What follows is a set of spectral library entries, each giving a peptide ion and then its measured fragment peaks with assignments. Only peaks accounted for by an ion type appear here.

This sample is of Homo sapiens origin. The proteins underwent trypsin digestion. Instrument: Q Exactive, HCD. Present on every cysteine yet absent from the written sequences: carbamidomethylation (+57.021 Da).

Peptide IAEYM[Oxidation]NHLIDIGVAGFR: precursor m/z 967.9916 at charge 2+
mz 136.075 abund 58 <imm Y>
mz 157.133 abund 72 <a2>
mz 175.118 abund 170 <y1>
mz 185.127 abund 224 <b2>
mz 201.086 abund 54 <internal-AE>
mz 251.148 abund 64 <internal-HL>
mz 252.108 abund 88 <internal-NH>
mz 314.170 abund 261 <b3>
mz 362.179 abund 58 <y3-NH3>
mz 364.148 abund 59 <internal-AEY>
mz 379.207 abund 135 <y3>
mz 433.217 abund 90 <y4-NH3>
mz 449.237 abund 61 <a4>
mz 450.243 abund 199 <y4>
mz 477.235 abund 53 <b4>
mz 549.311 abund 64 <y5>
mz 599.338 abund 123 <y11^2+>
mz 606.333 abund 457 <y6>
mz 656.361 abund 54 <y12^2+>
mz 719.415 abund 999 <y7>
mz 834.442 abund 732 <y8>
mz 847.370 abund 107 <a7>
mz 875.363 abund 170 <b7>
mz 924.451 abund 135 <b8-CH4SO>
mz 935.988 abund 512 <precursor-CH4SO^2+>
mz 936.490 abund 683 <precursor-CH4SO^2+ isotope>
mz 947.525 abund 874 <y9>
mz 959.482 abund 69 <precursor-NH3^2+>
mz 960.462 abund 101 <a8>
mz 988.450 abund 111 <b8>
mz 1037.534 abund 56 <b9-CH4SO>
mz 1060.608 abund 732 <y10>
mz 1101.530 abund 54 <b9>
mz 1152.563 abund 151 <b10-CH4SO>
mz 1197.668 abund 401 <y11>
mz 1216.562 abund 93 <b10>
mz 1294.675 abund 79 <y12-NH3>
mz 1311.707 abund 339 <y12>
mz 1394.748 abund 168 <y13-CH4SO>
mz 1557.817 abund 66 <y14-CH4SO>
Est. probability: 99%